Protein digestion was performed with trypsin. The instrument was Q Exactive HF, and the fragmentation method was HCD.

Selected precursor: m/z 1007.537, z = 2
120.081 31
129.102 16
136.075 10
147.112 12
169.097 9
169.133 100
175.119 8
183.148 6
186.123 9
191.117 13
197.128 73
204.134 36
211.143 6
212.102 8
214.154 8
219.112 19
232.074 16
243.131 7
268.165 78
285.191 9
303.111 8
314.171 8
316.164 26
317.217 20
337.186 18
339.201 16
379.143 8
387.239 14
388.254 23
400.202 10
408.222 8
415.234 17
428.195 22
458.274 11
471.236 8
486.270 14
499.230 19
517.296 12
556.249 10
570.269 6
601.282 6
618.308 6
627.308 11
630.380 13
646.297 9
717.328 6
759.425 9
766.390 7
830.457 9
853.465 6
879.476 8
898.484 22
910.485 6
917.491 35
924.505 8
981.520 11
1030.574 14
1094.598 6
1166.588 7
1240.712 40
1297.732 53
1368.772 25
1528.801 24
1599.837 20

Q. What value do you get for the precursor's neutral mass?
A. 2013.059 Da, where the mass equals 2 times (m/z − 1.00728).

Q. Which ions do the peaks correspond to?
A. 120.081 [immonium F]; 129.102 [y1-H2O]; 147.112 [y1]; 169.097 [int AP]; 169.133 [int PV-CO]; 183.148 [int PL-CO]; 186.123 [y2-H2O]; 191.117 [a2]; 197.128 [int PV]; 204.134 [y2]; 211.143 [int PL]; 219.112 [b2]; 232.074 [int AC(cam)]; 243.131 [int EL]; 268.165 [int APV]; 303.111 [int AC(cam)A]; 314.171 [int AEL]; 316.164 [b3]; 317.217 [y3]; 339.201 [int APVA]; 387.239 [a4]; 388.254 [y4]; 415.234 [b4]; 428.195 [int PVAC(cam)]; 458.274 [a5]; 486.270 [b5]; 499.230 [int PVAC(cam)A]; 517.296 [y5]; 618.308 [a6]; 630.380 [y6]; 646.297 [b6]; 759.425 [y7]; 830.457 [y8]; 898.484 [y18++]; 917.491 [y9]; 1030.574 [y10]; 1240.712 [y12]; 1297.732 [y13]; 1368.772 [y14]; 1528.801 [y15]; 1599.837 [y16]

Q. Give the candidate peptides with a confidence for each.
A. FAPVAC(cam)AGPLLSAELEALGK 99%

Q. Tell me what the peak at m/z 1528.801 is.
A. The ion at m/z 1528.801 is y15, corresponding to the last 15 residues (CAGPLLSAELEALGK), charge 1+.